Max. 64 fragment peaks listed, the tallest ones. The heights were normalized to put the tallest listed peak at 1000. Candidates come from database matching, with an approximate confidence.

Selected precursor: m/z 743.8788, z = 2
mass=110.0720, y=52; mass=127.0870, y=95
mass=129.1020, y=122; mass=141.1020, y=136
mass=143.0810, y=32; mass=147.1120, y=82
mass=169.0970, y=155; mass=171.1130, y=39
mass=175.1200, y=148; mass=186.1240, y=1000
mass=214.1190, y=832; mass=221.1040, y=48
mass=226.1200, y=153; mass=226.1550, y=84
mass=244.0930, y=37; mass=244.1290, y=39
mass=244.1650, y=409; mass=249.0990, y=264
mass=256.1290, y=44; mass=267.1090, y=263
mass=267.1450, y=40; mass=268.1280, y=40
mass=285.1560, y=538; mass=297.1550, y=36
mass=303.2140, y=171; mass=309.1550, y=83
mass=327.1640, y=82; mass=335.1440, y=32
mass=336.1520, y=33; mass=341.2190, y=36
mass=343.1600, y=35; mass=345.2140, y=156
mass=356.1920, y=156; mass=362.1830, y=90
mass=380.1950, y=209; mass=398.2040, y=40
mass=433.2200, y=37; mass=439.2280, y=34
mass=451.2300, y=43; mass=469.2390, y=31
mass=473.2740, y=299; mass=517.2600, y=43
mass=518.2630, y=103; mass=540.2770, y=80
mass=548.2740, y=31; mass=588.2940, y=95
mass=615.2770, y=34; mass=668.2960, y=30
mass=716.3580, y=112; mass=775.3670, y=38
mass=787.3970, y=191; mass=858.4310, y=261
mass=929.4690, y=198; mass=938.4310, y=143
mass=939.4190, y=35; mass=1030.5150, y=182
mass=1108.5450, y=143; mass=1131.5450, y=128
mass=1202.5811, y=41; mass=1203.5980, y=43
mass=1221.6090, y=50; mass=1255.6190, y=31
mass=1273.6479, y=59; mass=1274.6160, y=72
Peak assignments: 147.1120 = y1; 244.1650 = y2; 345.2140 = y3; 473.2740 = y5; 588.2940 = y6; 716.3580 = y7; 787.3970 = y8; 858.4310 = y9; 929.4690 = y10; 1030.5150 = y11; 1273.6479 = y14; 214.1190 = b2; 285.1560 = b3; 356.1920 = b4; 129.1020 = y1-18; 226.1550 = y2-18; 1255.6190 = y14-18; 267.1450 = b3-18; 268.1280 = b3-17; 439.2280 = b5-18; 540.2770 = b6-18; 186.1240 = a2; 143.0810 = int. AA; 171.1130 = int. VA; 226.1200 = int. AAT-18; 244.0930 = int. QD; 244.1290 = int. AAT; 327.1640 = int. GATP
Potential peptides:
- NVAATTAAAQDGATPK (99%)
Mods: none
Theoretical neutral mass: 1485.7423 Da
Share of listed intensity explained: 64%
Order not shown by the fragments: N1-V2, G12-A13

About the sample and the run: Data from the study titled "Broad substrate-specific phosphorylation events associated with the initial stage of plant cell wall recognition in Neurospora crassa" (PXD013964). The sample was obtained from Neurospora crassa. Sample details: strain: FGSC 2489; genotype: wild type; medium: Vogel's salts, pre-grown on 2% sucrose; treatment: D-galacturonic acid + L-rhamnose; dose: 1 mM each; time: 2 minute. The digesting enzyme was trypsin. Acquired on Q Exactive.